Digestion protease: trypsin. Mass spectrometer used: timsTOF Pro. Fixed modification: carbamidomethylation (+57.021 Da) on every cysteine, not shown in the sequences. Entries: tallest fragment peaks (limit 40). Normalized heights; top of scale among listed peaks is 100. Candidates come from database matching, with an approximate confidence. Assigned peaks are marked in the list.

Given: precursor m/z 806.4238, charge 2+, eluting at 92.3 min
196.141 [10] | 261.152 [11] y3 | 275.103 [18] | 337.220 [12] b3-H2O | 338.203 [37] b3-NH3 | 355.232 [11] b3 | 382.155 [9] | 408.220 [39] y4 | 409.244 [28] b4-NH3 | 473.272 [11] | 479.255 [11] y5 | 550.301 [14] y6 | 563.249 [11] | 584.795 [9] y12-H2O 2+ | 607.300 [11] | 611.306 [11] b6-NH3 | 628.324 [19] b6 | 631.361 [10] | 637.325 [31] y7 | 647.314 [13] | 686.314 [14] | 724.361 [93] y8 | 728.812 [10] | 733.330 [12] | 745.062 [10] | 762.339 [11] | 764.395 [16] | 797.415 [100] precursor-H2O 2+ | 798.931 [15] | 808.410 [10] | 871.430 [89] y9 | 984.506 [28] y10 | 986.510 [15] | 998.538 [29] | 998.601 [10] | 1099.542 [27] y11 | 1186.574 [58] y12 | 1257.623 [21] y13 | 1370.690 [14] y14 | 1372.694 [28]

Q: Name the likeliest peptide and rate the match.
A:
  QILASDLFSSAAFGGK (near certain)

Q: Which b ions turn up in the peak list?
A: b3 and b6.

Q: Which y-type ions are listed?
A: y3, y4, y5, y6, y7, y8, y9, y10, y11, y12, y13 and y14.

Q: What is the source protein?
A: Serotransferrin (A0A8C1RNZ1, Cyprinus carpio), residues 282 to 297; the same sequence is also encoded elsewhere (other genes: 10).

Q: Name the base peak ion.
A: The ion at m/z 797.415 is precursor-H2O 2+, corresponding to the whole peptide after loss of water.